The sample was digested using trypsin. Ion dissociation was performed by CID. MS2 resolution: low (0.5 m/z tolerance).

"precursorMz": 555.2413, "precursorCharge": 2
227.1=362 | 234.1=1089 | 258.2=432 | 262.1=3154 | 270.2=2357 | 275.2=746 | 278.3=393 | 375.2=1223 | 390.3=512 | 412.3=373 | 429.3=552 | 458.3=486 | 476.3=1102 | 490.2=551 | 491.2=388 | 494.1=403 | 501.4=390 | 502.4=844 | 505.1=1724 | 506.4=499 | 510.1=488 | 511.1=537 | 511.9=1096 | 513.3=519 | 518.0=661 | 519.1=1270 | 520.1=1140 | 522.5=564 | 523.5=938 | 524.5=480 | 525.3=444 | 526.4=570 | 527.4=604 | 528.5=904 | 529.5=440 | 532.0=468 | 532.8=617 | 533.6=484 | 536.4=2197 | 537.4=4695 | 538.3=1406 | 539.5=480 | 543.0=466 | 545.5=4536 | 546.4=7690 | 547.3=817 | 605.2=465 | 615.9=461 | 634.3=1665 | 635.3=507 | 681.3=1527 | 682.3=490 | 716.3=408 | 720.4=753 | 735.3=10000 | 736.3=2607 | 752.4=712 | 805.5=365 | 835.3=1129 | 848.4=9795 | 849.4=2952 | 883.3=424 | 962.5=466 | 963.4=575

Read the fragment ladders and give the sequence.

Neutral precursor mass: 1108.468 Da, from m/z 555.2413 at charge 2+.

For the y series, read from the C-terminus and start from water plus a proton (19.018):
y2 275.2: +256.2 = possibly K/Q + K/Q
y3 390.3: +115.1 = D
y4 505.1: +114.8 = D
y5 634.3: +129.2 = E
y6 735.3: +101.0 = T
y7 848.4: +113.1 = L/I
Delta (MH+ - last y): 261.1 = maybe C(+57.02) + T, or F + N, or M(+15.99) + N; order not shown

Starting from a proton (1.007), the b series reads from the N-terminus:
b2 262.1: +261.1 = maybe C(+57.02) + T, or F + N, or M(+15.99) + N; order not shown
b3 375.2: +113.1 = L/I
b4 476.3: +101.1 = T
b5 605.2: +128.9 = E
b6 720.4: +115.2 = D
b7 835.3: +114.9 = D
b8 963.4: +128.1 = K/Q
What remains between the final b ion and the whole peptide (MH+, less water)? 128.1 = K/Q

So far the sequence reads (261.1 Da)LTEDD(K/Q)(K/Q), with masses in place of the unread parts. L = Leu or Ile.

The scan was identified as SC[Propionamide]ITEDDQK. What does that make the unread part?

261.1 = SC[Propionamide] (calculated 261.078)
The whole peptide comes to 1108.471 Da, against 1108.468 measured.

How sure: strong, 90%
Fragment assignments: 275.2 (y2) | 390.3 (y3) | 505.1 (y4) | 634.3 (y5) | 735.3 (y6) | 848.4 (y7) | 511.9 (y8 2+) | 262.1 (b2) | 375.2 (b3) | 476.3 (b4) | 605.2 (b5) | 720.4 (b6) | 835.3 (b7) | 963.4 (b8) | 258.2 (y2-NH3) | 458.3 (b4-H2O) | 234.1 (a2) | 546.4 (parent-H2O 2+) | 635.3 (y5 isotope) | 736.3 (y6 isotope) | 849.4 (y7 isotope)